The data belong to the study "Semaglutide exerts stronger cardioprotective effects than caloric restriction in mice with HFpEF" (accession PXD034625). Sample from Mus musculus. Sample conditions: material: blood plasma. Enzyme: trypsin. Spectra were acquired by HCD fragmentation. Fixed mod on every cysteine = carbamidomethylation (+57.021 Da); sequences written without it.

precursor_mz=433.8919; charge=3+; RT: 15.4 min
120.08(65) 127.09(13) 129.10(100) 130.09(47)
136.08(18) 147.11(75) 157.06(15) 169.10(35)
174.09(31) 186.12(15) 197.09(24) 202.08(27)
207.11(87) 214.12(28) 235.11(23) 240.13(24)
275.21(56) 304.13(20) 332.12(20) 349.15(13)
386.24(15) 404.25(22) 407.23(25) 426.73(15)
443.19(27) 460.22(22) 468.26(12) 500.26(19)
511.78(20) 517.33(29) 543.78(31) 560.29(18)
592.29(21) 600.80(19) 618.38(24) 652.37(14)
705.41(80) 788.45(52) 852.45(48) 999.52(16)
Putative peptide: VNSFM(+15.99)STLEKK (0.99)
PTMs: oxidation on M5 | Formula: C56H94N14O19S | Precursor error: -0.1 ppm | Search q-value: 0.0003 | Residues the ladder does not order: none
Fragment ions:
120.08: imm. F
129.10: y1-H2O
130.09: y1-NH3
147.11: y1
174.09: internal NS-CO
186.12: a2
197.09: b2-NH3
202.08: internal NS
207.11: internal SF-CO
214.12: b2
235.11: internal SF
275.21: y2
349.15: internal NSF
386.24: y3-H2O
404.25: y3
426.73: y7^2
468.26: y8-CH4SO^2
500.26: y8^2
511.78: y9-CH4SO^2
517.33: y4
543.78: y9^2
592.29: y10-NH3^2
600.80: y10^2
618.38: y5
705.41: y6
788.45: y7-CH4SO
852.45: y7
999.52: y8